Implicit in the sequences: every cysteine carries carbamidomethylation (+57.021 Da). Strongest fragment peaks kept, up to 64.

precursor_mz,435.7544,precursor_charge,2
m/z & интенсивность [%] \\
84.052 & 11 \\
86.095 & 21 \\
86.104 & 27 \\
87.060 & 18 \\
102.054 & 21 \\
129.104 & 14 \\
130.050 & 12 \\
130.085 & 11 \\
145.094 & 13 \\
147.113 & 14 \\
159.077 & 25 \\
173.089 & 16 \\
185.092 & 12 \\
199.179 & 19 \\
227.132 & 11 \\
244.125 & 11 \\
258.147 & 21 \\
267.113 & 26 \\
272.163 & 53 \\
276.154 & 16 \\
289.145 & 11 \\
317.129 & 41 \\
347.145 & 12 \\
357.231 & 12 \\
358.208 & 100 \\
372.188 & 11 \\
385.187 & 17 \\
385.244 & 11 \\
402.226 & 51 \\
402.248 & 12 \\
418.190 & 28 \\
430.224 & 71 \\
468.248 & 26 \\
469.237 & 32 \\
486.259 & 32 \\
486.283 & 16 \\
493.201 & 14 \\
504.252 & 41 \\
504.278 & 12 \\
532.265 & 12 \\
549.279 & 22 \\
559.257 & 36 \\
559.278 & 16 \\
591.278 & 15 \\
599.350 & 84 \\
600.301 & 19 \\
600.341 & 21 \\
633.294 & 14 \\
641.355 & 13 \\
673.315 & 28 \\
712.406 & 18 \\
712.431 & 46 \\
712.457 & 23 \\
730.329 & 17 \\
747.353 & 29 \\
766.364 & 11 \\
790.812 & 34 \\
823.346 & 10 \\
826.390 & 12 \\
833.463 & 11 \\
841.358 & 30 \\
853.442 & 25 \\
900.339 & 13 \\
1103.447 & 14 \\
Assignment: SALIQPNK
P(correct): 80%
Next best: SALLQPNK (prob. 20%)
These differ only by I and L, which have the same mass.
Observed mass: 869.494 Da
Peak labels, taking the likeliest candidate: Imm-L/I at 86.095, y1-H2O at 129.104, y1-NH3 at 130.085, y1 at 147.113, b2 at 159.077, y2-NH3 at 244.125, b3 at 272.163, y3 at 358.208, b4 at 385.244, y4-NH3 at 469.237, y4 at 486.259, y5 at 599.350, y6 at 712.431

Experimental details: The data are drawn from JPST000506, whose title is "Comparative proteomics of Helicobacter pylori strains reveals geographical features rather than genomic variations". Experimental condition: organism: Helicobacter pylori. Peptides were produced with trypsin as the protease.